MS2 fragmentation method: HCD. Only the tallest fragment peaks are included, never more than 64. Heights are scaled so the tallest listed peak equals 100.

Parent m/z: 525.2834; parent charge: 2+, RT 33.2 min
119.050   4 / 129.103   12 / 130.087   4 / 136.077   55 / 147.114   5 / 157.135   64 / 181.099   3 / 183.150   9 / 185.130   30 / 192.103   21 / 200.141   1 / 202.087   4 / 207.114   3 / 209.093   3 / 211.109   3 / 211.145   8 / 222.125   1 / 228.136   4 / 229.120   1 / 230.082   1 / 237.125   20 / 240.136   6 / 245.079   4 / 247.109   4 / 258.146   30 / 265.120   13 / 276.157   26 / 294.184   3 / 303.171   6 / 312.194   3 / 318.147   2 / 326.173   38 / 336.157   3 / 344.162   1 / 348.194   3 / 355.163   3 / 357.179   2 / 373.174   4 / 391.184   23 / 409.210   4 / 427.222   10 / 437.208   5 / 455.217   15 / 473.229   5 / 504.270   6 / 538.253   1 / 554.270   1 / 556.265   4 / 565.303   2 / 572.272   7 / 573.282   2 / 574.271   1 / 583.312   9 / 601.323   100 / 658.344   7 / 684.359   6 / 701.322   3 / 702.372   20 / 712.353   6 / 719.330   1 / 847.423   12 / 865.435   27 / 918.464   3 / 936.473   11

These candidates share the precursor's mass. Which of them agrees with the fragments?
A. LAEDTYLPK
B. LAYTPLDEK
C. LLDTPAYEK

The answer is B, LAYTPLDEK. Number of matched b and y ions: 4 for A, 10 for B and 3 for C.

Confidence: secure
Interpreted peaks:
129.103  y(1)-H2O
130.087  y(1)-NH3
136.077  imm Y
147.114  y(1)
157.135  a(2)
183.150  PL-CO internal
185.130  b(2)
211.145  PL internal
229.120  LD internal
237.125  YT-CO internal
245.079  DE internal
247.109  YT-H2O internal
258.146  y(2)-H2O
265.120  YT internal
276.157  y(2)
294.184  TPL-H2O internal
312.194  TPL internal
318.147  AYT-H2O internal
326.173  PLD internal
336.157  AYT internal
348.194  b(3)
373.174  y(3)-H2O
391.184  y(3)
427.222  TPLD internal
455.217  PLDE internal
504.270  y(4)
583.312  y(5)-H2O
601.323  y(5)
684.359  y(6)-H2O
702.372  y(6)
847.423  y(7)-H2O
865.435  y(7)
918.464  y(8)-H2O
936.473  y(8)